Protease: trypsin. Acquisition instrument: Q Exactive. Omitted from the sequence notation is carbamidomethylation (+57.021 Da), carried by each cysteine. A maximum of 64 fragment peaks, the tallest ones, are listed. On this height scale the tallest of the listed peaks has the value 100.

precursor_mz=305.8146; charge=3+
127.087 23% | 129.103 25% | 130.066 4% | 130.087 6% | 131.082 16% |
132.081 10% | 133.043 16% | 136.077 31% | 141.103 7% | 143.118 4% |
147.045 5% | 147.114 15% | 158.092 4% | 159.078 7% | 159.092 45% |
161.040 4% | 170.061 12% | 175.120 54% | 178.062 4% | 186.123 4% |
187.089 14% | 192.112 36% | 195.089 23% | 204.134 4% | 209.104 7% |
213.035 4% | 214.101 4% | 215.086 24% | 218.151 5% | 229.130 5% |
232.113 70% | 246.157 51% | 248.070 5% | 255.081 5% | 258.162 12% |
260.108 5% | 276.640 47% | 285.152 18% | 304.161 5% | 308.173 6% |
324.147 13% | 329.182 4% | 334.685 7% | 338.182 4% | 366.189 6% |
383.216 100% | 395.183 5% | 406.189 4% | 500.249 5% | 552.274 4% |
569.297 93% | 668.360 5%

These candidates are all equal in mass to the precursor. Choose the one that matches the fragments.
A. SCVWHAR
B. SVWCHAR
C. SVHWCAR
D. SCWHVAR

A
Matched b and y ions stand at 9 for A, 4 for B, 3 for C and 5 for D.

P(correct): 0.99
Interpreted peaks:
y1+ +R: 175.120
y2+ +A: 246.157
y3+ +H: 383.216
y3++: 192.112
y4+ +W: 569.297
y4++: 285.152
y5+ +V: 668.360
y5++: 334.685
b2+ +SC: 248.070
y1-NH3+: 158.092
y2-NH3+: 229.130
y3-NH3+: 366.189
y4-NH3+: 552.274
y4-NH3++: 276.640
y6-NH3++: 406.189
HA internal: 209.104
CV-CO internal: 232.113
CV internal: 260.108
WH internal: 324.147
WHA internal: 395.183
immonium C(cam): 133.043
immonium W: 159.092